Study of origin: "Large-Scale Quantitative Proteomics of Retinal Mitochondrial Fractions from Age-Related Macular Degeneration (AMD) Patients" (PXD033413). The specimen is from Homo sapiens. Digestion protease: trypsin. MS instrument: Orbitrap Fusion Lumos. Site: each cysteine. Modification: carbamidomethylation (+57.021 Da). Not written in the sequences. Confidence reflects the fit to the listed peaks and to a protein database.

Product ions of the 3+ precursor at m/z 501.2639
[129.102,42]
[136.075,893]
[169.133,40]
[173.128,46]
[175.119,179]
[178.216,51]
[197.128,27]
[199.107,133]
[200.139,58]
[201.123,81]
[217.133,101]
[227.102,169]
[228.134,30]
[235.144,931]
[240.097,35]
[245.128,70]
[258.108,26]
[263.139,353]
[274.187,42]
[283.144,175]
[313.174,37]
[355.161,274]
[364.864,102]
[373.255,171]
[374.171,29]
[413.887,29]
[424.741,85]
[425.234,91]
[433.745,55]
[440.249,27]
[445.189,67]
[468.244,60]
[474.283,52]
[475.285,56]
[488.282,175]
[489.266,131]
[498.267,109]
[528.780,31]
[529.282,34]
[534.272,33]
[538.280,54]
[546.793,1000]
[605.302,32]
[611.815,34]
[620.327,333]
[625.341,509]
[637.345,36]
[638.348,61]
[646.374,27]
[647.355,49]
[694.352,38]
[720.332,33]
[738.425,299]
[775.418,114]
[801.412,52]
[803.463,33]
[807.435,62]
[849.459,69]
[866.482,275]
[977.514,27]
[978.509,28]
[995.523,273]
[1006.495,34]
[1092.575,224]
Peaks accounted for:
y(1)	175.119
y(2)	274.187
y(3)	373.255
y(4)	488.282
y(5)	625.341
y(5)^2+	313.174
y(6)	738.425
y(7)	866.482
y(7)^2+	433.745
y(8)	995.523
y(8)^2+	498.267
y(9)	1092.575
y(9)^2+	546.793
y(9)^3+	364.864
y(10)^2+	620.327
y(10)^3+	413.887
y(11)^3+	468.244
b(2)	263.139
y(7)-17	849.459
y(7)-18^2+	424.741
y(7)-17^2+	425.234
y(8)-18	977.514
y(8)-18^2+	489.266
y(9)-17^2+	538.280
y(10)-17^2+	611.815
b(2)-18	245.128
a(2)	235.144
internal-PE-28	199.107
internal-PE	227.102
internal-EQ-18	240.097
internal-EQ	258.108
internal-PEQ	355.161
internal-FPE	374.171
internal-PEQIH	605.302
internal-PEQIHD	720.332
Imm-Y	136.075
y(8)-18 iso1	978.509
Sequences that fit:
- VYFPEQIHDVVR - 99%
Modifications: none
Chemical formula: C70H104N18O19
Calculated mass: 1500.7725 Da
Mass error: -1.8 ppm
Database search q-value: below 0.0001
Source protein: Neutral cholesterol ester hydrolase 1 (NCEH1, Q6PIU2)
Location: 153-164
Neutral mass: 1500.770 Da